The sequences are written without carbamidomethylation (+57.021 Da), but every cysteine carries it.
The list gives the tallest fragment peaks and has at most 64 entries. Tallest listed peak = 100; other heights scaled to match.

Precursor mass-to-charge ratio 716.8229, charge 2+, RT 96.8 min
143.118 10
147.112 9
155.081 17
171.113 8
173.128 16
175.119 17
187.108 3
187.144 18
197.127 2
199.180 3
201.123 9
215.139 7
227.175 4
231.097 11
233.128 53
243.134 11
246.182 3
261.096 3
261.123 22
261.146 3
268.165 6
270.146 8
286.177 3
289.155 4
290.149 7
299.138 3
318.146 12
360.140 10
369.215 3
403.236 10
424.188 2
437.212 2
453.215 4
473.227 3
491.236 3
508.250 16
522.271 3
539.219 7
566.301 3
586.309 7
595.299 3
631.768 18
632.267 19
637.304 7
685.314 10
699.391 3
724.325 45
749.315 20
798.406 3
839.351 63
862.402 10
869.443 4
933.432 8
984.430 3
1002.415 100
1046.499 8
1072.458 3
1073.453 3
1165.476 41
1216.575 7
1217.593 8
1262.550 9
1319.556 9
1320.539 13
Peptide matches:
  LGPYYDSEAFDR, very strong, 99%
Intensity explained: 61%
Bond coverage: 10 of 11
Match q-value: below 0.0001
Observed mass: 1431.631 Da
Residues whose order the peaks leave open: S7-E8
Explained peaks: 1002.415 is y8+, 839.351 is y7+, 233.128 is int. PY-CO, 724.325 is y6+, 1165.476 is y9+, 261.123 is int. PY, 632.267 is y10++ M+1, 631.768 is y10++, 175.119 is y1+, 155.081 is int. GP, 508.250 is y4+, 318.146 is int. GPY, 143.118 is a2+, 1319.556 is y11+, 171.113 is b2+, 290.149 is y2+, 268.165 is b3+, 437.212 is y3+, 424.188 is int. PYY

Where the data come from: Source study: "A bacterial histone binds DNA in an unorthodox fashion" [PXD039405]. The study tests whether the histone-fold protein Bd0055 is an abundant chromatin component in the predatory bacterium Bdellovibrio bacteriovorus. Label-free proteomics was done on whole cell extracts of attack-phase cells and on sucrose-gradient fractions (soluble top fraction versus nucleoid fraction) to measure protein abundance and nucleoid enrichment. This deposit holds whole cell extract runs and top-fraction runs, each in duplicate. Experimental condition: organism: Bdellovibrio bacteriovorus; material: cells; extract: whole cell extract; method: Q Exactive, HCD, 120 min gradient. Proteolysis: trypsin. Dissociation method: HCD.